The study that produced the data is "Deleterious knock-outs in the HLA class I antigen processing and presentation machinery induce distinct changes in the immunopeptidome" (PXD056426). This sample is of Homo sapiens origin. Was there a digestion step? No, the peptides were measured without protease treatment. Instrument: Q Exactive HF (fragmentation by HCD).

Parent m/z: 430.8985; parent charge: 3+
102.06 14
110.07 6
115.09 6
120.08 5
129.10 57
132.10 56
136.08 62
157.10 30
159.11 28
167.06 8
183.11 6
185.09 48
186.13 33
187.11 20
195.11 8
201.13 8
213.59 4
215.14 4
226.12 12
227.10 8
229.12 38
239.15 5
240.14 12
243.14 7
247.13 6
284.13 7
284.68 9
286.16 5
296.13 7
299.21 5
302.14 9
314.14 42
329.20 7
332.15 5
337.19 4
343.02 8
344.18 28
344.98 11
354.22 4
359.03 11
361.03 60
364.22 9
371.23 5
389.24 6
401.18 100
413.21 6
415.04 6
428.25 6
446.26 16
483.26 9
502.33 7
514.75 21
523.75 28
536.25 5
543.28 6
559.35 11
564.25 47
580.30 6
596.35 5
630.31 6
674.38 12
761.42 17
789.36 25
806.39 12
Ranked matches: {"REDYPQKEIL": "99%"}
Modifications: none; Formula: C57H91N15O19; Precursor error: +9.4 ppm; Intensity explained: 38%; From protein: Beta-citrylglutamate synthase B (RIMKLB, Q9ULI2); Location: 18-27; Stretches of unproven order: R1-E2, P5-Q6, K7-E8
Annotation: 132.10 (y1), 502.33 (y4), 364.22 (y6^2), 286.16 (b2), 401.18 (b3), 564.25 (b4), 789.36 (b6), 523.75 (b8^2), 580.30 (b9^2), 514.75 (b8-H2O^2), 536.25 (a4), 354.22 (internal PQK), 371.23 (internal KEI), 483.26 (internal PQKE), 596.35 (internal PQKEI), 102.06 (immonium E), 136.08 (immonium Y)